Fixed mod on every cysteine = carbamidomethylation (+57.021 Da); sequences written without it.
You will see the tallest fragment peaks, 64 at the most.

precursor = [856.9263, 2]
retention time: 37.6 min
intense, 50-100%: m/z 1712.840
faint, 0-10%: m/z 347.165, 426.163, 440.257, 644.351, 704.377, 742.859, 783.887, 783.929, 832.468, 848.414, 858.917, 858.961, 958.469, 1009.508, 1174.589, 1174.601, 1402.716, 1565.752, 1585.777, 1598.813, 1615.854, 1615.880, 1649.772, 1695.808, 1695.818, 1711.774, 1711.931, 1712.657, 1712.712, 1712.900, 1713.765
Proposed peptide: FYDINNNKPLFGDR - 0.90
PTMs: none; Formula: C78H113N21O23; Theoretical neutral mass: 1711.8318 Da; Error: +3.6 ppm; Protein's organism: Chryseobacterium nematophagum; Observed mass: 1711.838 Da; Order taken from the database: P9-F11, G12-R14
Fragment ions:
| m/z | ion |
|---|---|
| 347.165 | y3+ |
| 426.163 | b3+ |
| 644.351 | y11++ |
| 704.377 | y6+ |
| 832.468 | y7+ |
| 848.414 | precursor-NH3++ |
| 1174.601 | y10+ |
| 1402.716 | y12+ |
| 1565.752 | y13+ |
| 1712.840 | precursor+ |

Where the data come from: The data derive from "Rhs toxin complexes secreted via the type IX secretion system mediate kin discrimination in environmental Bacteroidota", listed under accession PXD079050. organism=Chryseobacterium nematophagum. Recorded for this sample: material: culture supernatant (secreted proteins); time: overnight culture; extract: TCA precipitation. Enzyme: trypsin. Source instrument: timsTOF HT.